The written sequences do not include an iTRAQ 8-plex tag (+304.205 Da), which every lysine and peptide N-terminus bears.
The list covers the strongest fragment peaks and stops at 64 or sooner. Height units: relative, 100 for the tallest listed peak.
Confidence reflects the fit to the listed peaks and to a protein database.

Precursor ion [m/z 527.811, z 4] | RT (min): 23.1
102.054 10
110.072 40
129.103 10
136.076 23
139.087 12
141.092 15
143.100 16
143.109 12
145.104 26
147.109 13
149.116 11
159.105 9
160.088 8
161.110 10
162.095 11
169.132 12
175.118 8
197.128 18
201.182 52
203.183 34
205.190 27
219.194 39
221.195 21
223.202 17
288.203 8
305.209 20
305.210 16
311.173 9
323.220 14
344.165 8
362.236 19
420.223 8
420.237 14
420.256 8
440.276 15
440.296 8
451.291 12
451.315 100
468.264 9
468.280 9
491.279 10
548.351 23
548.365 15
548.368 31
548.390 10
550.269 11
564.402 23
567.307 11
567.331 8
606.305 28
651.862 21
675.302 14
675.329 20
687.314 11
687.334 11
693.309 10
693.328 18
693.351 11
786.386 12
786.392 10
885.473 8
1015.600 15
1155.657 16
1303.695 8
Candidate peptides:
1) YKDGTELELK - 0.99
Mods: only the fixed ones | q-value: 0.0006 | Protein: Delta(14)-sterol reductase LBR (MYORG, A0ABI7WKN1) | Position in protein: 103-112 | Species: Felis catus | Neutral mass: 2107.215 Da
Fragment matches: E immonium 102.054, Y immonium 136.076, tag ion 305.210, a1 440.276, y1 451.315, b1 468.280, y2 564.402, b6^2+ 651.862, b3 1015.600, b5-H2O 1155.657

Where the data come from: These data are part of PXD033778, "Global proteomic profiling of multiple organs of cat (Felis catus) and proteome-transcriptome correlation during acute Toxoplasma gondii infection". In terms of species, the sample is from Felis catus. Sample conditions: time: 7 days post-infection. Digestion enzyme: trypsin. Mass spectrometer used: TripleTOF 5600.